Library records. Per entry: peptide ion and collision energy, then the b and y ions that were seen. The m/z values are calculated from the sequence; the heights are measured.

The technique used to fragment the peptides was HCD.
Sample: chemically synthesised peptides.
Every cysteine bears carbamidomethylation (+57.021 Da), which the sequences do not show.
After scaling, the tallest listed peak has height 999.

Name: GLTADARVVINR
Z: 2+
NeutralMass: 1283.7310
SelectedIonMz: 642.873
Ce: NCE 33
mz_array: [1110.627, 1013.585, 996.584, 883.500, 784.431, 685.363, 600.383, 557.820, 501.314, 414.264, 402.246, 289.162, 272.160, 175.119, 171.113]
intensity_array: [116, 11, 163, 93, 15, 43, 96, 35, 57, 999, 48, 31, 50, 217, 78]
ann: ["b11", "y9", "b10", "b9", "b8", "b7", "y5", "y10^2", "y4", "y7^2", "y3", "y2", "b3", "y1", "b2"]

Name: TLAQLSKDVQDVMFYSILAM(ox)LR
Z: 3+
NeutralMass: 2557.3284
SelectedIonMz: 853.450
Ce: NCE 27
mz_array: [1298.695, 1260.648, 1199.627, 1129.607, 1084.600, 982.539, 819.476, 732.444, 649.851, 619.360, 600.317, 506.276, 435.238, 175.119]
intensity_array: [366, 398, 547, 908, 317, 864, 698, 480, 999, 953, 792, 728, 479, 686]
ann: ["b12", "y10", "b11", "y9", "b10", "y8", "y7", "y6", "b12^2", "y5", "b11^2", "y4", "y3", "y1"]

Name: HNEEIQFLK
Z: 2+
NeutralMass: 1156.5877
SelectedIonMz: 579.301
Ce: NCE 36
mz_array: [1020.536, 1011.489, 906.493, 898.405, 777.451, 751.337, 648.408, 623.278, 535.324, 510.194, 449.706, 407.265, 381.152, 376.172, 312.143, 260.197, 255.601, 252.109, 147.113]
intensity_array: [300, 35, 150, 352, 89, 999, 139, 895, 179, 967, 20, 388, 204, 83, 125, 477, 30, 814, 825]
ann: ["y8", "b8", "y7", "b7", "y6", "b6", "y5", "b5", "y4", "b4", "b7^2", "y3", "b3", "b6^2", "b5^2", "y2", "b4^2", "b2", "y1"]

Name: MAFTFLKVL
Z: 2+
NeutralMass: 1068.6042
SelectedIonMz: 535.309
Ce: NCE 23
mz_array: [938.571, 867.534, 839.448, 720.465, 711.353, 619.418, 598.269, 472.349, 469.762, 451.201, 434.271, 420.228, 359.265, 350.153, 231.170, 203.085, 132.102]
intensity_array: [496, 999, 134, 804, 169, 551, 74, 268, 69, 157, 488, 28, 220, 330, 215, 893, 198]
ann: ["y8", "y7", "b7", "y6", "b6", "y5", "b5", "y4", "b8^2", "b4", "y7^2", "b7^2", "y3", "b3", "y2", "b2", "y1"]

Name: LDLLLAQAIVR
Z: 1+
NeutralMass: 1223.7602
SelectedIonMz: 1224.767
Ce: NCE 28
mz_array: [1050.656, 996.656, 951.587, 883.572, 838.503, 770.488, 767.466, 657.404, 639.408, 586.367, 568.370, 458.309, 455.286, 387.271, 342.202, 274.187, 175.119]
intensity_array: [24, 999, 61, 10, 169, 14, 48, 28, 65, 18, 39, 24, 64, 14, 43, 22, 169]
ann: ["b10", "y9", "b9", "y8", "b8", "y7", "b7", "y6", "b6", "y5", "b5", "y4", "b4", "y3", "b3", "y2", "y1"]

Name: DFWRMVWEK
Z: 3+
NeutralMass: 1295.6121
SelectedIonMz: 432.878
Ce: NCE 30
mz_array: [605.283, 591.300, 517.766, 462.235, 424.726, 368.665, 276.155, 263.103, 147.113]
intensity_array: [44, 57, 999, 226, 164, 50, 50, 46, 413]
ann: ["b4", "y8^2", "y7^2", "y3", "y6^2", "b5^2", "y2", "b2", "y1"]

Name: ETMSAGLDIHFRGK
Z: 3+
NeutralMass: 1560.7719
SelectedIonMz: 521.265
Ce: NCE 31
mz_array: [1113.616, 1042.579, 985.558, 872.474, 757.447, 716.872, 666.348, 644.363, 600.828, 557.312, 521.793, 507.304, 493.283, 436.741, 379.227, 360.235, 322.685, 231.098, 204.134, 147.113]
intensity_array: [13, 53, 35, 178, 136, 19, 328, 281, 912, 525, 999, 176, 90, 122, 145, 48, 74, 64, 29, 111]
ann: ["y10", "y9", "y8", "y7", "y6", "y13^2", "y12^2", "y5", "y11^2", "y10^2", "y9^2", "y4", "y8^2", "y7^2", "y6^2", "y3", "y5^2", "b2", "y2", "y1"]

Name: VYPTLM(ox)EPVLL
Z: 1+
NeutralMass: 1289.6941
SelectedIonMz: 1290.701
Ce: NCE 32
mz_array: [1191.633, 1159.607, 1046.523, 1028.570, 947.454, 850.401, 721.359, 717.385, 574.324, 570.350, 461.239, 441.307, 360.192, 263.139, 245.186]
intensity_array: [68, 51, 180, 466, 148, 409, 343, 92, 207, 176, 171, 999, 115, 307, 378]
ann: ["y10", "b10", "b9", "y9", "b8", "b7", "b6", "y6", "b5", "y5", "b4", "y4", "b3", "b2", "y2"]

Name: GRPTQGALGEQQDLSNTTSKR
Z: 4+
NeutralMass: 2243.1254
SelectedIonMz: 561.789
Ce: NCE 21
mz_array: [967.496, 967.482, 852.929, 838.453, 824.418, 788.900, 781.432, 732.358, 703.847, 668.347, 639.326, 597.310, 575.297, 568.955, 549.948, 548.281, 540.289, 526.269, 511.267, 488.574, 484.251, 453.754, 426.553, 419.730, 412.230, 391.219, 334.677, 299.159, 270.648, 214.130]
intensity_array: [19, 19, 156, 32, 38, 431, 75, 999, 169, 333, 160, 114, 115, 59, 59, 55, 71, 297, 70, 116, 72, 22, 26, 96, 12, 420, 347, 65, 49, 16]
ann: ["b10", "y18^2", "y16^2", "b9", "y15^2", "y14^2", "b8", "y13^2", "y12^2", "b7", "y11^2", "b6", "y10^2", "y16^3", "y15^3", "b11^2", "b5", "y14^3", "y9^2", "y13^3", "b10^2", "y8^2", "y11^3", "b9^2", "b4", "b8^2", "b7^2", "b6^2", "b5^2", "b2"]